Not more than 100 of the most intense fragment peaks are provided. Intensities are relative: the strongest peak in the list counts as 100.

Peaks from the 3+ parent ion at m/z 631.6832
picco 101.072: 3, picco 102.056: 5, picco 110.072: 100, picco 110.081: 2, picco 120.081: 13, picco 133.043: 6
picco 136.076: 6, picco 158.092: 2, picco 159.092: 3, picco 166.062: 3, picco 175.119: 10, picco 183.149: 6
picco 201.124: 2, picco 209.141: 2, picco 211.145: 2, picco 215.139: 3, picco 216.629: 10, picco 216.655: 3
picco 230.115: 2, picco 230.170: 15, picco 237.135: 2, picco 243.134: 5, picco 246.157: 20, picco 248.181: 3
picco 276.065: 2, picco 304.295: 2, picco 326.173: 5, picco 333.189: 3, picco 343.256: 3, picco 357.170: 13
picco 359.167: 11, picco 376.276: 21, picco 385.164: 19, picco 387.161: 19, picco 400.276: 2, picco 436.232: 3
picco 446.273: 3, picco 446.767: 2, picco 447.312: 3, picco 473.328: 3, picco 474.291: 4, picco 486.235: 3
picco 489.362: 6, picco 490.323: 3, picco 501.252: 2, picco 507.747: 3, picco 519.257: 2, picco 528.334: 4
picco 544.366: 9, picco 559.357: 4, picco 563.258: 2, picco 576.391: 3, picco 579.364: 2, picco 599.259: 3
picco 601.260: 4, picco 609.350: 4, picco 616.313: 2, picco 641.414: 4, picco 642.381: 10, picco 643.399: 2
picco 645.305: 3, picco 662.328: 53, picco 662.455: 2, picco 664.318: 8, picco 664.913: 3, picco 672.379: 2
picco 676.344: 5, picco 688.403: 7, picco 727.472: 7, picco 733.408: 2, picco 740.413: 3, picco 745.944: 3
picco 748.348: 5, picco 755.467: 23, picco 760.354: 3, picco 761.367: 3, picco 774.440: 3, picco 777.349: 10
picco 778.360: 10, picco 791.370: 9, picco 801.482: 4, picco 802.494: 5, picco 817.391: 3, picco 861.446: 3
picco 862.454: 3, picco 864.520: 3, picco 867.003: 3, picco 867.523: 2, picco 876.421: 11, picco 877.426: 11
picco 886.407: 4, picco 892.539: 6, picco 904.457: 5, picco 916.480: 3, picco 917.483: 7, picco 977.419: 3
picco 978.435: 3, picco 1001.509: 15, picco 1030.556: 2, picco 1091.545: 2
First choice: (tmt)-PFPALHPLDIMADAR - 99%
Chemical formula: C84[13C]4H138N21[15N]O22S
Error: +5.1 ppm
Explained intensity: 37%
Cleavages seen: 10 of 14
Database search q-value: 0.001
Taxon: Rattus norvegicus
Neutral mass: 1892.028 Da
Order taken from the database: P1-F2, P3-A4, M11-D13
Peak assignments:
110.072	immonium H
120.081	immonium F
158.092	y1-NH3
175.119	y1
230.170	whole tag
246.157	y2
326.173	PLD internal
446.767	b6^2+
474.291	b2
563.258	y5
609.350	b9^2+
642.381	b4
676.344	y6
727.472	a5
755.467	b5
791.370	y7
904.457	y8
1001.509	y9

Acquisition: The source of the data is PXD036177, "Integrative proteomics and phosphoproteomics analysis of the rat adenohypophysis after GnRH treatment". Origin (species): Rattus norvegicus. Sample conditions: material: adenohypophysis; multiplexed conditions: negative control and GnRH (gonadorelin) treated. Enzyme used for proteolysis: trypsin. Run on Q Exactive HF, fragmented with HCD.